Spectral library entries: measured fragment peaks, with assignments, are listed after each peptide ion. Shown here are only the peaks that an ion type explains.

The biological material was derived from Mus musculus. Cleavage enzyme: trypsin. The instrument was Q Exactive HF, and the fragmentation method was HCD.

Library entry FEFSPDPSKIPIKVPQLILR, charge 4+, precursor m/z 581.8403
120.081 (999) [immonium F]; 157.097 (38) [int(SP-CO)]; 175.119 (119) [y1]; 183.149 (105) [int(IP-CO)]; 185.092 (107) [int(SP)]; 197.129 (42) [int(VP)];
199.181 (47) [int(LI-CO)]; 207.113 (110) [int(FS-CO)]; 211.145 (40) [int(IP)]; 213.087 (140) [int(PD)]; 216.135 (23) [int(SK)]; 226.119 (43) [int(PQ)];
227.175 (35) [int(LI)]; 235.108 (84) [int(FS)]; 242.150 (31) [int(QL)]; 249.123 (364) [a2]; 277.118 (185) [b2]; 288.203 (56) [y2];
300.119 (36) [int(SPD)]; 313.187 (70) [int(PSK)]; 339.201 (29) [int(PQL)]; 339.239 (36) [int(KIP)]; 355.234 (127) [int(QLI)]; 361.731 (21) [y6-NH3^2];
370.246 (161) [y6^2]; 401.286 (33) [y3]; 426.272 (73) [int(PSKI)]; 438.307 (31) [int(PIKV)]; 468.318 (68) [int(QLIL)]; 511.215 (21) [b4];
514.373 (49) [y4]; 525.267 (21) [int(PDPSK)]; 535.359 (18) [int(PIKVP)]; 588.893 (39) [y10^2]; 605.382 (23) [y16^3]; 638.350 (25) [int(PDPSKI)];
642.428 (30) [y5]; 739.482 (340) [y6]; 801.530 (81) [y14^2]; 838.548 (68) [y7]; 966.647 (30) [y8]; 1176.785 (99) [y10]
Chance of being right: 99%

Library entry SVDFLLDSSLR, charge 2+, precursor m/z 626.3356
120.081 (999) [immonium F]; 158.093 (47) [y1-NH3]; 159.113 (939) [a2]; 169.097 (44) [b2-H2O]; 173.128 (58) [int(SL-CO)]; 175.119 (270) [y1];
183.113 (48) [int(SL-H2O)]; 187.108 (289) [b2]; 199.181 (107) [int(LL-CO)]; 201.124 (159) [int(SL)]; 215.102 (34) [int(VD)]; 227.175 (88) [int(LL)];
229.118 (53) [int(LD)]; 233.165 (91) [int(FL-CO)]; 235.108 (241) [int(DF-CO)]; 261.160 (102) [int(FL)]; 263.103 (165) [int(DF)]; 302.135 (382) [b3];
375.236 (39) [y3]; 376.186 (52) [int(DFL)]; 421.207 (54) [a4]; 449.203 (47) [b4]; 462.268 (411) [y4]; 577.294 (239) [y5];
690.377 (387) [y6]; 803.461 (271) [y7]; 950.530 (144) [y8]; 1065.558 (275) [y9]
Chance of being right: 99%

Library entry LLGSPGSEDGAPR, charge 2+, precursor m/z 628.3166
127.086 (49) [int(PG-CO)]; 129.066 (55) [int(GA)]; 141.102 (47) [int(AP-CO)]; 143.118 (47) [int(LG-CO)]; 145.061 (112) [int(GS)]; 155.082 (119) [int(PG)];
157.097 (45) [int(SP-CO)]; 158.092 (54) [y1-NH3]; 169.097 (60) [int(AP)]; 171.113 (110) [int(LG)]; 175.119 (537) [y1]; 185.092 (75) [int(SP)];
199.181 (999) [a2]; 224.104 (64) [int(GSP-H2O)]; 226.119 (66) [int(GAP)]; 227.175 (464) [b2]; 240.134 (73) [int(LGS-H2O)]; 242.113 (55) [int(GSP)];
258.143 (92) [int(LGS)]; 272.173 (93) [y2]; 284.197 (173) [b3]; 343.236 (45) [a4]; 353.219 (74) [b4-H2O]; 371.230 (44) [b4];
400.230 (521) [y4]; 434.204 (52) [y9-H2O^2]; 443.206 (549) [y9^2]; 477.717 (70) [y10-H2O^2]; 486.182 (55) [int(PGSED)]; 515.259 (147) [y5];
644.298 (73) [y6]; 731.330 (102) [y7]; 788.352 (196) [y8]; 885.406 (811) [y9]; 972.448 (58) [y10]; 1029.458 (512) [y11]
Chance of being right: 99%

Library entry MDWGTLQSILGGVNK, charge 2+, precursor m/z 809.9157
129.102 (314) [y1-H2O]; 130.086 (137) [y1-NH3]; 147.113 (151) [y1]; 159.092 (999) [immonium W]; 244.130 (112) [y2-NH3]; 247.075 (113) [b2];
261.156 (309) [y2]; 417.245 (160) [y4]; 474.268 (388) [y5]; 587.351 (310) [y6]; 787.474 (282) [y8]; 898.500 (174) [y9-NH3];
915.522 (151) [y9]; 1028.601 (138) [y10]; 1186.677 (120) [y12]
Chance of being right: 99%

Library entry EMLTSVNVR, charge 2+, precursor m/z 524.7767
158.092 (97) [y1-NH3]; 159.113 (75) [int(SV-CO)]; 175.119 (520) [y1]; 186.123 (74) [int(VN-CO)]; 187.108 (61) [int(SV)]; 187.144 (200) [int(LT-CO)];
197.129 (97) [int(LT-H2O)]; 214.119 (86) [int(VN)]; 215.139 (240) [int(LT)]; 233.096 (705) [a2]; 243.080 (127) [b2-H2O]; 261.091 (294) [b2];
274.188 (83) [y2]; 356.163 (62) [b3-H2O]; 371.203 (129) [y3-NH3]; 388.231 (221) [y3]; 457.214 (70) [b4-H2O]; 487.302 (284) [y4];
574.331 (813) [y5]; 675.379 (999) [y6]; 770.451 (114) [y7-H2O]; 788.462 (532) [y7]
Chance of being right: 99%

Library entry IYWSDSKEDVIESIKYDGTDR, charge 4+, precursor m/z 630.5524
136.076 (999) [immonium Y]; 159.091 (447) [immonium W]; 175.119 (310) [y1]; 249.160 (572) [a2]; 277.154 (117) [b2]; 352.173 (322) [y9^3];
427.704 (92) [y7^2]; 448.215 (244) [y4]; 563.242 (99) [y5]; 592.287 (44) [y10^2]; 686.332 (48) [y18^3]; 726.303 (290) [y6];
748.359 (52) [y19^3]; 820.392 (68) [y14^2]; 854.400 (161) [y7]; 1054.511 (74) [y9]; 1183.557 (46) [y10]
Chance of being right: 99%